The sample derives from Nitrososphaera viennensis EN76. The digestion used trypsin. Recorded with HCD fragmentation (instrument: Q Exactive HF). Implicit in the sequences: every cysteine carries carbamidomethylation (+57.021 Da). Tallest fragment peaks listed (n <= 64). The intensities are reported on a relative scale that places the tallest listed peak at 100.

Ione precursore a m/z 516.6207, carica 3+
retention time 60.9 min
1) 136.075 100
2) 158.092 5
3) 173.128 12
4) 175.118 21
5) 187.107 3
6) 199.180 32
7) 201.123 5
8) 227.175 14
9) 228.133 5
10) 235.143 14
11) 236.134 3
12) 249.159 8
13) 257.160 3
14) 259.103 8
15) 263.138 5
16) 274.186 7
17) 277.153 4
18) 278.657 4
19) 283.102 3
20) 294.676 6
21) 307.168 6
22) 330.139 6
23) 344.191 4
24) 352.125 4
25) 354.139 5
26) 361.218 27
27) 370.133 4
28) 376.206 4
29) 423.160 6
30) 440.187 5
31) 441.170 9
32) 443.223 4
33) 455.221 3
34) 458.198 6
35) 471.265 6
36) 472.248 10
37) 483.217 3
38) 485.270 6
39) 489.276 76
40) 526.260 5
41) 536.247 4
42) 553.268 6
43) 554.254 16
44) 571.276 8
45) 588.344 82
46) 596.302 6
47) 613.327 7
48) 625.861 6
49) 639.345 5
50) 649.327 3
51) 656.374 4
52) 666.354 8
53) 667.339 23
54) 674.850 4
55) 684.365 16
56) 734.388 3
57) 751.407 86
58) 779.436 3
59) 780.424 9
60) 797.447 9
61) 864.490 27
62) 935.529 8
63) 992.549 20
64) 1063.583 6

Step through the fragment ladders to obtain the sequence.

The precursor m/z of 516.6207 at charge 3+ translates to a neutral mass of 1546.840 Da.

y ladder from the C-terminus, baseline water + proton = 19.018:
y1 175.118: +156.100 = R
y2 274.186: +99.068 = V
y3 361.218: +87.032 = S
y4 489.276: +128.058 = Q
y5 588.344: +99.068 = V
y6 751.407: +163.063 = Y
y7 864.490: +113.083 = L/I
y8 935.529: +71.039 = A
y9 992.549: +57.020 = G
y10 1063.583: +71.034 = A
Remaining mass between the last y ion and MH+: 484.26 = a stretch that the mass alone does not identify

The b-ion series, read from the N-terminus, with a start of 1.007 (one proton):
b2 227.175: +226.168 = tentatively L/I + L/I
b ion 485.270: +258.095 = tentatively E + E
b ion 613.327: +128.057 = a gap (could be Q, or A + G, in either order)
b ion 684.365: +71.038 = A
b ion 797.447: +113.082 = L/I

These steps get as far as [226.168][258.095]AGALYVQSVR, leaving the gaps open. Mass does not tell L from I, so L stands for either.

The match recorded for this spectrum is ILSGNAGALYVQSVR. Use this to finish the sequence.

The gap of 226.168 is IL, calculated 226.168.
The gap of 258.095 is SGN, calculated 258.096.
Total: 1546.847 Da calculated, 1546.840 Da from the precursor.

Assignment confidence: 99%
Identified fragments: Y immonium at 136.075, y(1)-NH3 at 158.092, internal LS-CO at 173.128, y(1) at 175.118, internal SV at 187.107, a(2) at 199.180, internal LS at 201.123, b(2) at 227.175, internal VQ at 228.133, internal YV-CO at 235.143, y(4)-H2O 2+ at 236.134, internal LY-CO at 249.159, y(2)-NH3 at 257.160, internal SGN at 259.103, internal YV at 263.138, y(2) at 274.186, internal LY at 277.153, y(5) 2+ at 294.676, internal SGNA at 330.139, y(3)-NH3 at 344.191, y(3) at 361.218, y(6) 2+ at 376.206, y(4)-H2O at 471.265, y(4)-NH3 at 472.248, b(5) at 485.270, y(4) at 489.276, y(5) at 588.344, b(7)-NH3 at 596.302, b(7) at 613.327, a(8) at 656.374, b(8)-H2O at 666.354, b(8)-NH3 at 667.339, b(8) at 684.365, y(6) at 751.407, b(9)-H2O at 779.436, b(9)-NH3 at 780.424, b(9) at 797.447, y(7) at 864.490, y(8) at 935.529, y(9) at 992.549, y(10) at 1063.583